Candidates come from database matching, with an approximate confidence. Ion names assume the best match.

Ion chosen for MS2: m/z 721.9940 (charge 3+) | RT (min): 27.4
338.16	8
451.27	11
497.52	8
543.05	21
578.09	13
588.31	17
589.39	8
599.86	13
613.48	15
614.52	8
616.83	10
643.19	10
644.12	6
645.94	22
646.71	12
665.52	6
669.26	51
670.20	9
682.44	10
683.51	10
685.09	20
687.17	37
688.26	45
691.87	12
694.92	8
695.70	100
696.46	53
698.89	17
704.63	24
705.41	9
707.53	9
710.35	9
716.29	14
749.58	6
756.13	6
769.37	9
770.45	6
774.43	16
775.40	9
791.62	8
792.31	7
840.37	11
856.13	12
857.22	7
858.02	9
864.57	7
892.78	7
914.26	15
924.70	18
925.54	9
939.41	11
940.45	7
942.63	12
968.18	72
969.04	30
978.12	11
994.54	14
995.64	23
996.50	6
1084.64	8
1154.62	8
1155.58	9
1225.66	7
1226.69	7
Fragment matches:
m/z 338.16: y2
m/z 451.27: y3
m/z 588.31: y4
m/z 589.39: y4 isotope
m/z 613.48: y9++
m/z 616.83: y15+++
m/z 645.94: y16+++
m/z 687.17: b13-H2O++ or b13-NH3++
m/z 688.26: y17+++
m/z 695.70: b13++
m/z 716.29: precursor-H2O+++
m/z 756.13: y12++
m/z 769.37: b7
m/z 774.43: y5
m/z 775.40: y5 isotope
m/z 791.62: y13++
m/z 840.37: b8
m/z 856.13: y14++
m/z 914.26: b16++
m/z 924.70: y15++
m/z 939.41: b9
m/z 940.45: b9 isotope
m/z 968.18: y16++
m/z 994.54: y7
m/z 995.64: b17++
m/z 1154.62: y8
m/z 1225.66: y9
Plausible peptides:
1) TQSHEADAVAC(+57.02)GYWHLYR, 99%
PTMs: carbamidomethylation on C11; Theoretical neutral mass: 2162.9592 Da; Mass error: +0.4 ppm; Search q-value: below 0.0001; Protein match: Pyruvate:ferredoxin oxidoreductase (nifJ, A0AAC9W427); Location: 1089-1106; Organism: Eubacterium limosum; Observed mass: 2162.960 Da

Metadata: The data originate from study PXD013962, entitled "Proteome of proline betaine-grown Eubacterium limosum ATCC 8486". Source species: Eubacterium limosum. Sample details: strain: ATCC 8486; material: cells; medium: defined medium with 50 mM proline betaine; treatment: growth substrate proline betaine. Protease for the digest: trypsin. Instrument of acquisition: Orbitrap Fusion. The fragment scans are low resolution (about ±0.5 m/z).